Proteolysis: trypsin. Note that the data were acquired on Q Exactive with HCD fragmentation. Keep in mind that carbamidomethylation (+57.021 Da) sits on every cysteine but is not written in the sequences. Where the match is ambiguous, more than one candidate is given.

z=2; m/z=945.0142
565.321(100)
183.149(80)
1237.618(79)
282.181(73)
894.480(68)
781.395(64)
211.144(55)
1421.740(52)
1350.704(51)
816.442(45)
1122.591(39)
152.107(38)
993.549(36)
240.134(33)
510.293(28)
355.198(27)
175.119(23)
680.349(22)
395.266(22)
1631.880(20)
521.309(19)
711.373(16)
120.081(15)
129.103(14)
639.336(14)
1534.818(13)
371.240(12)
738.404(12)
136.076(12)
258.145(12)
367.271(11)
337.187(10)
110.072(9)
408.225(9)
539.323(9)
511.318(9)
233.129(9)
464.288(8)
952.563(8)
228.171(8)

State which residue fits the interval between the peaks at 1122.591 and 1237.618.
The two peaks differ by 115.027; this matches aspartate (D), residue mass 115.027.

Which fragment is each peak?
175.119 = y1 +R; 371.240 = y2 +K[Crotonyl]; 565.321 = y4 +GH; 680.349 = y5 +D; 781.395 = y6 +T; 894.480 = y7 +I; 993.549 = y8 +V; 1122.591 = y9 +E; 1237.618 = y10 +D; 1350.704 = y11 +L; 1421.740 = y12 +A; 711.373 = y12^2; 1534.818 = y13 +I; 1631.880 = y14 +P; 816.442 = y14^2; 258.145 = b3 +GSL; 355.198 = b4 +P; 539.323 = b6 +IA; 240.134 = b3-H2O; 337.187 = b4-H2O; 521.309 = b6-H2O; 183.149 = internal LP-CO; 211.144 = internal LP; 282.181 = internal PIA; 395.266 = internal LPIA; 510.293 = internal PIALD; 639.336 = internal PIALDE; 110.072 = immonium H

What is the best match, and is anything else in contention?
GSLPIALDEVITDGHK[Crotonyl]R (confident)

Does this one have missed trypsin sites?
Missed sites: 0.

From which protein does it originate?
Bifunctional aldehyde-alcohol dehydrogenase AdhE (adhE, P0A9Q8), residues 465 to 481.

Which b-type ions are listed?
b3, b4 and b6.

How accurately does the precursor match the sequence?
Referenced to the computed m/z of 945.0100, the error is +4.5 ppm.